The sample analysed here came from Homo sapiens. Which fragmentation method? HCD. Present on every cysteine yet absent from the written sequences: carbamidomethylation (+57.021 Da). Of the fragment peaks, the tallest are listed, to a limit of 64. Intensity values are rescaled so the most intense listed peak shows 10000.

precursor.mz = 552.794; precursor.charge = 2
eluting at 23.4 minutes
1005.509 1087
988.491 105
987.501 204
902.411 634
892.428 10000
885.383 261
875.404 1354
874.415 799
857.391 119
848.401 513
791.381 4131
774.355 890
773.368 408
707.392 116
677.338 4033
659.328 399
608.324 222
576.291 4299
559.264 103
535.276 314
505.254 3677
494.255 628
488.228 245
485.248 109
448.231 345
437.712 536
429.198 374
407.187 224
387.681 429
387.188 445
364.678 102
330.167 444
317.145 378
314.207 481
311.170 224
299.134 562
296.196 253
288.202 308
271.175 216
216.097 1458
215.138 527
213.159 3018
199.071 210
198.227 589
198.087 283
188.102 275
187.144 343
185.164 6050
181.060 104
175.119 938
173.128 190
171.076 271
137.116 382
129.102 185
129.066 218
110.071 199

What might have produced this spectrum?
VLTNTAGCLR
Probability: 0.99

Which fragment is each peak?
y1 175.119 | y2 288.202 | y3 448.231 | y4 505.254 | y5 576.291 | y6 677.338 | y7 791.381 | y8 892.428 | y9 1005.509 | b2 213.159 | b3 314.207 | y2-NH3 271.175 | y4-NH3 488.228 | y5-NH3 559.264 | y6-H2O 659.328 | y6-H2O²⁺ 330.167 | y7-H2O 773.368 | y7-NH3 774.355 | y7-H2O²⁺ 387.188 | y7-NH3²⁺ 387.681 | y8-H2O 874.415 | y8-NH3 875.404 | y8-H2O²⁺ 437.712 | y9-H2O 987.501 | y9-NH3 988.491 | y9-H2O²⁺ 494.255 | b3-H2O 296.196 | a2 185.164 | int(AG) 129.066 | int(LT-CO) 187.144 | int(TN-CO) 188.102 | int(TN-H2O) 198.087 | int(LT) 215.138 | int(TN) 216.097 | int(TNT-H2O) 299.134 | int(TNT) 317.145